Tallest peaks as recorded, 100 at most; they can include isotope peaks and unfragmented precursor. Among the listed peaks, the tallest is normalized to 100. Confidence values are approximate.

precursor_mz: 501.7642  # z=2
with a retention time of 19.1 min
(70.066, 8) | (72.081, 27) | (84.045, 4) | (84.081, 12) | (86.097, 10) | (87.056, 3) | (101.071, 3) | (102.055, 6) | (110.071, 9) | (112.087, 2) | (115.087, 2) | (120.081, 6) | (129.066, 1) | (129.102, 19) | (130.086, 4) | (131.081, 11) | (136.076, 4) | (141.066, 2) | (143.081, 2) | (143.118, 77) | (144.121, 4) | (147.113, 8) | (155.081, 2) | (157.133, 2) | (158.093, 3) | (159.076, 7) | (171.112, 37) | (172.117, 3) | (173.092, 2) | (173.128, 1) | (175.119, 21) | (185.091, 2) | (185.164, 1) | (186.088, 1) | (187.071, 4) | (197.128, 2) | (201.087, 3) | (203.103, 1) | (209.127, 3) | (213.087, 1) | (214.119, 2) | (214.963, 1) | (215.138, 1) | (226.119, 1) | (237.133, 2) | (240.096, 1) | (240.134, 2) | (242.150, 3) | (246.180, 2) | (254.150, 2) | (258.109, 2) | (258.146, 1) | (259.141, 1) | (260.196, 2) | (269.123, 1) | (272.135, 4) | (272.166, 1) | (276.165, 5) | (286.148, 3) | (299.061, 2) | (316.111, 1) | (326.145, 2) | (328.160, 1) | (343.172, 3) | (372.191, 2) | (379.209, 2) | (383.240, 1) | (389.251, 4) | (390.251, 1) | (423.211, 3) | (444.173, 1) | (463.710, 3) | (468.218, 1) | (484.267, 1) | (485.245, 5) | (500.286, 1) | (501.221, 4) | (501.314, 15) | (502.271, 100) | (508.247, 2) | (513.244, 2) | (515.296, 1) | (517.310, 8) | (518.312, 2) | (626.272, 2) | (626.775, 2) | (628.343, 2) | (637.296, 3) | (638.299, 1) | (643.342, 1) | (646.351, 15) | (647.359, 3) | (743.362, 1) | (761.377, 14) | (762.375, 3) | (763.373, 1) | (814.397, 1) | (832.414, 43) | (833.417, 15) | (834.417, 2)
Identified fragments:
175.119  y1 +R
276.165  y2 +T
389.251  y3 +L
517.310  y4 +Q
646.351  y5 +E
761.377  y6 +N(+0.98)
832.414  y7 +A
171.112  b2 +AV
242.150  b3 +A
158.093  y1-NH3
259.141  y2-NH3
628.343  y5-H2O
743.362  y6-H2O
372.191  y6-H2O^2
814.397  y7-H2O
143.118  a2
159.076  AN(+0.98)-CO internal
187.071  AN(+0.98) internal
197.128  LT-H2O internal
215.138  LT internal
240.096  EQ-H2O internal
258.109  EQ internal
316.111  AN(+0.98)E internal
444.173  AN(+0.98)EQ internal
72.081  immonium V
84.045  immonium E-H2O
86.097  immonium L/I
101.071  immonium Q
102.055  immonium E
112.087  immonium R-NH3
144.121  a2 isotope
172.117  b2 isotope
390.251  y3 isotope
518.312  y4 isotope
647.359  y5 isotope
762.375  y6 isotope
763.373  y6 2nd isotope
833.417  y7 isotope
834.417  y7 2nd isotope
Peptide: AVAN(+0.98)EQLTR 0.99
Theoretical neutral mass: 1001.5142 Da; Explained intensity: 54%; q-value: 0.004

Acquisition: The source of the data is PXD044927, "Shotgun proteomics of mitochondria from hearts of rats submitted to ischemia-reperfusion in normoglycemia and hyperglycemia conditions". The sample material stems from Rattus norvegicus. Sample conditions: material: cardiac mitochondria; treatment: ex vivo ischemia-reperfusion; medium: hyperglycemic Krebs-Henseleit buffer. Digestion protease: trypsin. Data acquired on Q Exactive HF.